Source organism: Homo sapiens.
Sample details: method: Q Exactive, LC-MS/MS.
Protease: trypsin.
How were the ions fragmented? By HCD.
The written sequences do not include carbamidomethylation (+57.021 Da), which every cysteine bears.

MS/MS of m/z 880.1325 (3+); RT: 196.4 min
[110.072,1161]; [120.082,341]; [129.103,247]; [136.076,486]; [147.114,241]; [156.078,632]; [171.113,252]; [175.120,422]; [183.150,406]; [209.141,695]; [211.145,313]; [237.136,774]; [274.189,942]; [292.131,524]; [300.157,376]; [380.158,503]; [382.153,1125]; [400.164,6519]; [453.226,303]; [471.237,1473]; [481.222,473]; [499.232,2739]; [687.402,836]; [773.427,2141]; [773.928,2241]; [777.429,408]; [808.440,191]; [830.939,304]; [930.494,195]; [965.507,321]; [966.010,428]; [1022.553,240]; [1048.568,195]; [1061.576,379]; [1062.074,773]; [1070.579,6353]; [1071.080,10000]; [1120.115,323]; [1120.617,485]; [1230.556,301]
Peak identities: y1 +R (175.120), y2 +V (274.189), y6 (777.429), y8 +RD (1048.568), y11 2+ +VLI (687.402), y13 2+ +GD (773.427), y14 2+ +N(deam) (830.939), y17 2+ +ATP (965.507), y19 2+ +PL (1070.579), y20 2+ +V (1120.115), b3 +FDH (400.164), b4 +V (499.232), y19-H2O 2+ (1061.576), y19-NH3 2+ (1062.074), b3-H2O (382.153), b4-H2O (481.222), a4 (471.237), int PL-CO (183.150), int HV-CO (209.141), int PL (211.145), int HV (237.136), imm(H) (110.072), imm(F) (120.082), y13 2+ isotope (773.928), y17 2+ isotope (966.010), y19 2+ isotope (1071.080), y20 2+ isotope (1120.617)
Sequences that fit:
1. FDHVPLATPN(deam)GDVLIRDLNFEVR (probable)
Modified residues: deamidation on N10
Monoisotopic mass: 2637.3551 Da
Mass error: +7.8 ppm
Explained intensity: 90%
Source protein: ATP-binding cassette sub-family D member 3 (ABCD3, P28288)
Residues: 442-464
Protein's organism: Homo sapiens